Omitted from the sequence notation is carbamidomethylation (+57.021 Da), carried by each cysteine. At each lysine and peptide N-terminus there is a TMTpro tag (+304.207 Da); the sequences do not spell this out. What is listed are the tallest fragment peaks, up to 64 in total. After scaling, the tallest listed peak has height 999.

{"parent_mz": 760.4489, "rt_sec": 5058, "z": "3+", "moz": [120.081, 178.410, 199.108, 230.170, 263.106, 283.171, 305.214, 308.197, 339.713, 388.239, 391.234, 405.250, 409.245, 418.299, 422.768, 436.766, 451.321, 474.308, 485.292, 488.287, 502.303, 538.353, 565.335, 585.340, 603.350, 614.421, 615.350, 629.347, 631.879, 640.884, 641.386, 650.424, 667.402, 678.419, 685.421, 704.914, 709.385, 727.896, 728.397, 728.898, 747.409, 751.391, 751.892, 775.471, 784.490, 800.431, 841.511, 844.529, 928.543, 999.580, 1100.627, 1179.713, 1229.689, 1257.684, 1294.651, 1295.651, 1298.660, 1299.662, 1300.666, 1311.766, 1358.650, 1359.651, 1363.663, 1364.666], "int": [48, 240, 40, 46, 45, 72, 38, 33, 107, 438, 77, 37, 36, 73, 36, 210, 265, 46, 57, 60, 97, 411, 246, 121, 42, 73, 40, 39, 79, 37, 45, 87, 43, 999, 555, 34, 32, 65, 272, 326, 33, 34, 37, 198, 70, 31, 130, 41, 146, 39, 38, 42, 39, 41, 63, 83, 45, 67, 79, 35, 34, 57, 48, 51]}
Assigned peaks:
m/z 120.081: immonium F
m/z 305.214: tag ion
m/z 308.197: internal-LPP
m/z 405.250: internal-LPPP
m/z 409.245: internal-PPLT
m/z 418.299: b1
m/z 451.321: y1
m/z 502.303: internal-PPPPL
m/z 538.353: y2
m/z 565.335: b2
m/z 603.350: internal-PPPPLT
m/z 614.421: b3-64
m/z 650.424: a3
m/z 678.419: b3
m/z 685.421: y3
m/z 775.471: b4
m/z 784.490: y4
m/z 841.511: y5
m/z 928.543: y6
m/z 999.580: y7
m/z 1100.627: y8
m/z 1179.713: b8
Possible identities:
1. LM[Oxidation]LPPPPLTASGVFSK - 99%
Mods: oxidation on M2; Formula: C94[13C]14H177N19[15N]4O27S; Monoisotopic mass: 2278.3256 Da; Bonds covered: 12 of 15; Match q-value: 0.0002; Observed mass: 2278.325 Da; Stretches of unproven order: P5-L8

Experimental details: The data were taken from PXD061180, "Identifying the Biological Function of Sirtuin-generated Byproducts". This sample is of Homo sapiens origin. The sample: strain: HCT116; material: cell lysate; extract: soluble fraction after 48-58 °C heat gradient; multiplexed treatments: water control, O-acetyl-ADP-ribose, ADP-ribose, nicotinamide, NAD, AMP (1 mM each). Enzymatic digestion was performed using trypsin. Instrument: Orbitrap Fusion Lumos, HCD.